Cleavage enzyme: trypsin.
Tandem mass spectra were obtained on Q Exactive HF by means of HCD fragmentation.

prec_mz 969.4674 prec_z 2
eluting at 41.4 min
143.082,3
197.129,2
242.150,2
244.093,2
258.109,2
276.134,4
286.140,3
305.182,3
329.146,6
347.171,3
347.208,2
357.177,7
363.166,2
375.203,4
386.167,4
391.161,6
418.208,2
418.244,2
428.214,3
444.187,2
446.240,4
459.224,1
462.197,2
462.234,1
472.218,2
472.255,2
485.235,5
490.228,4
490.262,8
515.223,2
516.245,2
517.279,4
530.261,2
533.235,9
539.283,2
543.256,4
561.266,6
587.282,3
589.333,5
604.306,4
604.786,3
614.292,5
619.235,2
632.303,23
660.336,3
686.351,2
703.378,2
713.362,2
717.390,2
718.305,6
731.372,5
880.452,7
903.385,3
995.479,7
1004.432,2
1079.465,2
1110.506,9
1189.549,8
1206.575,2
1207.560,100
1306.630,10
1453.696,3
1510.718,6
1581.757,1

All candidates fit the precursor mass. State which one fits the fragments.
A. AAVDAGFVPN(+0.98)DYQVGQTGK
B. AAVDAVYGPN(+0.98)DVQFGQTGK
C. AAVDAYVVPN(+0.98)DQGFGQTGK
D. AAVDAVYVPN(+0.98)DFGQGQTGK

A, AAVDAGFVPN(+0.98)DYQVGQTGK.

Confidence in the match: confident, 99%
Fragment matches: y11 (1207.560), b7 (632.303), y12 (1306.630), y10 (1110.506), y11-H2O (1189.549), y5 (490.262), y8 (880.452), y9 (995.479), b4 (357.177), y14 (1510.718), int(PN(+0.98)DYQV) (718.305), int(DAGF) (391.161), y6 (589.333), b6 (485.235), b8 (731.372), b7-H2O (614.292), int(AGF) (276.134), a7 (604.306), int(AGFV) (375.203), b5 (428.214), y13 (1453.696), int(AVD) (286.140), y3 (305.182), b2 (143.082), b8-H2O (713.362), int(PN(+0.98)DYQ) (619.235), b3 (242.150), a8 (703.378), y7 (717.390), int(DAG) (244.093), int(VP) (197.129), y5-H2O (472.255), y15 (1581.757), int(FVPN(+0.98)) (459.224)